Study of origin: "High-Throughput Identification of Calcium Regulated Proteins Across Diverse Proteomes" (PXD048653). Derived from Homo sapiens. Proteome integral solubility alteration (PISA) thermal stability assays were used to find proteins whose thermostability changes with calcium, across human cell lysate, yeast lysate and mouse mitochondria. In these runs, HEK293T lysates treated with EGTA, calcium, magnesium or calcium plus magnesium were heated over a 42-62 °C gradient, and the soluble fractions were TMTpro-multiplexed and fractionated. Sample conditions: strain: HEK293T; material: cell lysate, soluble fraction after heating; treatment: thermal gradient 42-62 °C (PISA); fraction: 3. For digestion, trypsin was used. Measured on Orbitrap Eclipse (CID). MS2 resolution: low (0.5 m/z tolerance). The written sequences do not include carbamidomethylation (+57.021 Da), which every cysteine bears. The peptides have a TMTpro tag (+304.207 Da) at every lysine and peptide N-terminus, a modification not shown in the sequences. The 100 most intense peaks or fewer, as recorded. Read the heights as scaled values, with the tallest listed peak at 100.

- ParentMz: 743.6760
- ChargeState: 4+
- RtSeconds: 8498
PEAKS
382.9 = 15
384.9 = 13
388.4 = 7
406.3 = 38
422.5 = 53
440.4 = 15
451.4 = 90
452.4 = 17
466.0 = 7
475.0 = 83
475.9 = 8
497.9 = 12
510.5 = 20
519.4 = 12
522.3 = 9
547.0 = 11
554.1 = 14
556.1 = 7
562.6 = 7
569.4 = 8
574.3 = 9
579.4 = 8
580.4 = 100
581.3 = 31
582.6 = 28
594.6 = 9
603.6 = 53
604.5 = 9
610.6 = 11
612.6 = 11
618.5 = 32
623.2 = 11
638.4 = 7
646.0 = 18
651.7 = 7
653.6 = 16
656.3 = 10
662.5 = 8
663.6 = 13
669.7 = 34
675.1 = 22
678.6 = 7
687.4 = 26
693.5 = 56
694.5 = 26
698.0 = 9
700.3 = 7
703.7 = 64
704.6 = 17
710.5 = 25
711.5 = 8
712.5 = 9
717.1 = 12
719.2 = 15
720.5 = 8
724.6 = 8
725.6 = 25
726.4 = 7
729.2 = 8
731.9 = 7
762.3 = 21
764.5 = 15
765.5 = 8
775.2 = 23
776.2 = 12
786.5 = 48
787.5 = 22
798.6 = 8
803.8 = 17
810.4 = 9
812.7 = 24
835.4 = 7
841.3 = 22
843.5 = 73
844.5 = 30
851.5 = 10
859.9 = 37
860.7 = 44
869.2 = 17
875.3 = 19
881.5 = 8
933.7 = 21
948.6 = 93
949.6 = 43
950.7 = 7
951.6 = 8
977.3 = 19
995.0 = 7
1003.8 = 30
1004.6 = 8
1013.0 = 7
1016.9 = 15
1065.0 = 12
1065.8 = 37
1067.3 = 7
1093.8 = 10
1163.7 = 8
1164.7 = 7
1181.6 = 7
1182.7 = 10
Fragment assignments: y1 at 451.4; y2 at 580.4; y3 at 693.5; y4 at 764.5; y4 2+ at 382.9; y5 at 851.5; y6 at 948.6; y6 2+ at 475.0; y9 2+ at 618.5; y11 2+ at 725.6; y12 2+ at 775.2; y19 2+ at 1093.8; b1 at 406.3; b4 at 687.4; b5 at 786.5; b6 at 843.5; b12 2+ at 712.5; b14 2+ at 812.7; b15 2+ at 869.2; b16 2+ at 933.7; b17 2+ at 977.3; b12-H2O 2+ at 703.7; y1 13C at 452.4; y2 13C at 581.3; y3 13C at 694.5; y4 13C at 765.5; b5 13C at 787.5; b6 13C at 844.5; y6 13C at 949.6
ID: TPPSVGPPSVTVVTLESAPSALEK, 99%
Modifications: only the fixed ones; Calculated mass: 2970.6774 Da; Precursor mass error: -0.9 ppm; Intensity explained: 52%